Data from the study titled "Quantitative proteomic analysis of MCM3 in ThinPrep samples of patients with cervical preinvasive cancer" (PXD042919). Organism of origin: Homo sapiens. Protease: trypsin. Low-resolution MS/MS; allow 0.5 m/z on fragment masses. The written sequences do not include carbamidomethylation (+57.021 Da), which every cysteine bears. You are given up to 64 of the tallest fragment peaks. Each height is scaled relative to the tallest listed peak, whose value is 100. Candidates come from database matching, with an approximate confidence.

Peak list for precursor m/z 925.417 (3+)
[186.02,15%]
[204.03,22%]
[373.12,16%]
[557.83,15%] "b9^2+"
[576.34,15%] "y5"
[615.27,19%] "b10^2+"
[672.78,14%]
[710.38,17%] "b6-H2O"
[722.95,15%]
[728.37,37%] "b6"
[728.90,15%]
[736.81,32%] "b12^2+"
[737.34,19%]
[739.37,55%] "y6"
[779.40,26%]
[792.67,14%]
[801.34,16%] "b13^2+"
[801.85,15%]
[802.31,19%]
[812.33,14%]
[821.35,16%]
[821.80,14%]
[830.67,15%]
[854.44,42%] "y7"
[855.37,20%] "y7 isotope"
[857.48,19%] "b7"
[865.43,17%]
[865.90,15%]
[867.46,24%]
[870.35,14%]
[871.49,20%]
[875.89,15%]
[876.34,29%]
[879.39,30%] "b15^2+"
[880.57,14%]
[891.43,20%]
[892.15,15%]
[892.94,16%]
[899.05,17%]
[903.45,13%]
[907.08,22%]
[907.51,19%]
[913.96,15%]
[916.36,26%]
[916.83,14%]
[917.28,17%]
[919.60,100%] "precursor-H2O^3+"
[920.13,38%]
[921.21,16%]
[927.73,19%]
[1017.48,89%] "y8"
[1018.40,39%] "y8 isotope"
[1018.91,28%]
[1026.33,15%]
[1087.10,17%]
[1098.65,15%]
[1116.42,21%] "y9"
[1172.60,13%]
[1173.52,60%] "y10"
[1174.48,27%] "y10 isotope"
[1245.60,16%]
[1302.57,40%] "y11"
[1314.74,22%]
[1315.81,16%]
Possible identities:
  LSERLEEKEDNEEGVYDYENTGR (prob. 0.99)
PTMs: none
Chemical formula: C115H176N32O48
Calculated monoisotopic mass: 2773.2315 Da
Intensity explained: 46%
Bonds covered: 11 of 22
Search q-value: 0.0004
Protein's organism: Homo sapiens
Measured neutral mass: 2773.229 Da
Stretches of unproven order: L1-E6, K8-E9, N11-E12, E19-R23